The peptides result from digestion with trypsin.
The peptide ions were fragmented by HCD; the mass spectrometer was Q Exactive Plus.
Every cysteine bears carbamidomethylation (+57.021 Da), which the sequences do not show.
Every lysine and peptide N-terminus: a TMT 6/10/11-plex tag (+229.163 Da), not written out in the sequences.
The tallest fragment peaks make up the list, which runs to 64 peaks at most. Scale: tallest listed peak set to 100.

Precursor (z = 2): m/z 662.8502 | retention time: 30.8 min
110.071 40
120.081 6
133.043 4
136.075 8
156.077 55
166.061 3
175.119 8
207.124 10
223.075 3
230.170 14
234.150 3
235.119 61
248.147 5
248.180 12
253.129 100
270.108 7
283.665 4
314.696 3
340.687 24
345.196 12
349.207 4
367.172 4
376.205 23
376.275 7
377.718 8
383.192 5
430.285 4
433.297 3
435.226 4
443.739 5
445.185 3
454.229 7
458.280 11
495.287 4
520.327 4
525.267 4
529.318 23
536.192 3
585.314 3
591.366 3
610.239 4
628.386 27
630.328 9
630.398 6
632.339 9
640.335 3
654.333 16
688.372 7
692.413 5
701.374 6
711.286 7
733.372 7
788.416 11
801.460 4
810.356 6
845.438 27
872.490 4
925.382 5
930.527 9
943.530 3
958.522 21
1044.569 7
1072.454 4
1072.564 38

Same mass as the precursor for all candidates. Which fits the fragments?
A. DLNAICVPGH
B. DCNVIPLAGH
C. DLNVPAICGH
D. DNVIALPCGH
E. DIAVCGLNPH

DIAVCGLNPH, labeled E.

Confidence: 99%
Fragment matches:
156.08 → y1+
253.13 → y2+
367.17 → y3+
345.20 → b1+
458.28 → b2+
529.32 → b3+
628.39 → b4+
788.42 → b5+
845.44 → b6+
958.52 → b7+
1072.56 → b8+
235.12 → y2-H2O+
430.29 → a2+
930.53 → a7+
1044.57 → a8+
654.33 → prec-NH3++
445.19 → internal CGLN
110.07 → imm H
133.04 → imm C(cam)
230.17 → whole tag